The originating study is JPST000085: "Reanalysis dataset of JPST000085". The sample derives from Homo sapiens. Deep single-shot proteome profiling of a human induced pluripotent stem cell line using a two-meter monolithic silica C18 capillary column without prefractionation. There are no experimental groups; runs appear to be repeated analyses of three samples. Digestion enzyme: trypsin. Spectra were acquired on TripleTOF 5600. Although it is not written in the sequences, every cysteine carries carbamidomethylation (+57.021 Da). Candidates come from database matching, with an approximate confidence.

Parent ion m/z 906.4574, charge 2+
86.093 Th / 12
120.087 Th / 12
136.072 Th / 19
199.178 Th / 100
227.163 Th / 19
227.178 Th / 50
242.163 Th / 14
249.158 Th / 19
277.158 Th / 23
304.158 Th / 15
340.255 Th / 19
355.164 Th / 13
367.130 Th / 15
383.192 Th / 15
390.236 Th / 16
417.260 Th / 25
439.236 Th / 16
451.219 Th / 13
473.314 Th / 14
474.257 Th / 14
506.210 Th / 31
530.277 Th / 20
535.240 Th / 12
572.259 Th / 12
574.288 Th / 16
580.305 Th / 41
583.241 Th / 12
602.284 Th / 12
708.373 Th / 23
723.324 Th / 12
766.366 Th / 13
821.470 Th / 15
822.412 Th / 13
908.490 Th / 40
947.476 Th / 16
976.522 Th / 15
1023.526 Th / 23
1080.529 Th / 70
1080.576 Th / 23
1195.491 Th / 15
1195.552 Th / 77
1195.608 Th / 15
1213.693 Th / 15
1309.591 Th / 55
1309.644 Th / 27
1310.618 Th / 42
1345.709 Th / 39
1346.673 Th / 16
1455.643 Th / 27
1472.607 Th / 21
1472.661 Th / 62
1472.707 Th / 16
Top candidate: LILYNDGDSLQYIER
Reliability: almost certain, 99%
Mods: none | Elemental formula: C81H126N20O27 | Calculated mass: 1810.9101 Da | Mass error: -5.5 ppm | Matched intensity: 48% | Backbone bonds with an ion: 10 of 14 | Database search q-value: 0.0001 | From protein: Serine/threonine-protein kinase PLK1 (PLK1, P53350) | Precursor neutral mass: 1810.900 Da
Annotated peaks: 199.178 a_2+; 227.178 b_2+; 304.158 y_2+; 340.255 b_3+; 390.236 int. ILY; 580.305 y_4+; 708.373 y_5+; 908.490 y_7+; 1023.526 y_8+; 1080.529 y_9+; 1195.552 y_10+; 1309.591 y_11+; 1455.643 y_12-NH3+; 1472.661 y_12+